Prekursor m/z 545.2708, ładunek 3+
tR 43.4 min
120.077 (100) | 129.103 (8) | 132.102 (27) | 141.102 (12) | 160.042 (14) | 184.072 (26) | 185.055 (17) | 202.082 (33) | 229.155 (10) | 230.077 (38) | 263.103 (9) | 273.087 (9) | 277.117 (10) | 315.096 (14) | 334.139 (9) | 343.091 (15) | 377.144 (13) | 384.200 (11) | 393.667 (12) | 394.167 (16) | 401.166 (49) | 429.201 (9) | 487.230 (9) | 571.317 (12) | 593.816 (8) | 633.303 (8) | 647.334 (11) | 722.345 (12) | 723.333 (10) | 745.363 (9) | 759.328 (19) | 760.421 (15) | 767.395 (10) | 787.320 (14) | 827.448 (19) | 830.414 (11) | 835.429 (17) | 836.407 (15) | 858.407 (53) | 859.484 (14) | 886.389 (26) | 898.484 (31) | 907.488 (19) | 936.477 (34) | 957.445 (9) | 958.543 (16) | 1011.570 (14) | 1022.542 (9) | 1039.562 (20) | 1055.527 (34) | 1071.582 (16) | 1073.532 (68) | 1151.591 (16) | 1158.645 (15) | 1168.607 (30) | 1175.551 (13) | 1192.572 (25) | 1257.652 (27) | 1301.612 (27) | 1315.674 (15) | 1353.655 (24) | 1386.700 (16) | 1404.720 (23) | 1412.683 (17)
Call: NDFAIHTLKNNFEA
Chance of being right: 99%
Other contenders: n/a
Chemical formula: C73H108N20O23; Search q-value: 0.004; Organism: Homo sapiens; Precursor neutral mass: 1632.791 Da
Peak assignments:
120.077 (100) <unknown> | 129.103 (8) <unknown> | 132.102 (27) <unknown> | 141.102 (12) <unknown> | 160.042 (14) <unknown> | 184.072 (26) <unknown> | 185.055 (17) <unknown> | 202.082 (33) <a2> | 229.155 (10) <unknown> | 230.077 (38) <b2> | 263.103 (9) <unknown> | 273.087 (9) <unknown> | 277.117 (10) <unknown> | 315.096 (14) <unknown> | 334.139 (9) <int DFA> | 343.091 (15) <unknown> | 377.144 (13) <b3> | 384.200 (11) <unknown> | 393.667 (12) <unknown> | 394.167 (16) <unknown> | 401.166 (49) <unknown> | 429.201 (9) <unknown> | 487.230 (9) <unknown> | 571.317 (12) <unknown> | 593.816 (8) <y10^2> | 633.303 (8) <unknown> | 647.334 (11) <unknown> | 722.345 (12) <y6> | 723.333 (10) <unknown> | 745.363 (9) <unknown> | 759.328 (19) <unknown> | 760.421 (15) <unknown> | 767.395 (10) <unknown> | 787.320 (14) <unknown> | 827.448 (19) <unknown> | 830.414 (11) <unknown> | 835.429 (17) <y7> | 836.407 (15) <unknown> | 858.407 (53) <unknown> | 859.484 (14) <unknown> | 886.389 (26) <unknown> | 898.484 (31) <unknown> | 907.488 (19) <unknown> | 936.477 (34) <y8> | 957.445 (9) <unknown> | 958.543 (16) <unknown> | 1011.570 (14) <unknown> | 1022.542 (9) <b9-18> | 1039.562 (20) <unknown> | 1055.527 (34) <y9-18> | 1071.582 (16) <unknown> | 1073.532 (68) <y9> | 1151.591 (16) <unknown> | 1158.645 (15) <unknown> | 1168.607 (30) <y10-18> | 1175.551 (13) <unknown> | 1192.572 (25) <unknown> | 1257.652 (27) <y11> | 1301.612 (27) <unknown> | 1315.674 (15) <unknown> | 1353.655 (24) <unknown> | 1386.700 (16) <y12-18> | 1404.720 (23) <y12> | 1412.683 (17) <unknown>

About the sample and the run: Biological source: Homo sapiens. Conditions of this sample: strain: C1R.B*07:02; material: B-lymphoblastoid cells; genotype: transfected with HLA-B*07:02; treatment: uninfected; extract: HLA class I peptides immunopurified with W6/32 antibody; fraction: pool 9. Proteolytic digestion was not part of the sample preparation. Source instrument: Q Exactive.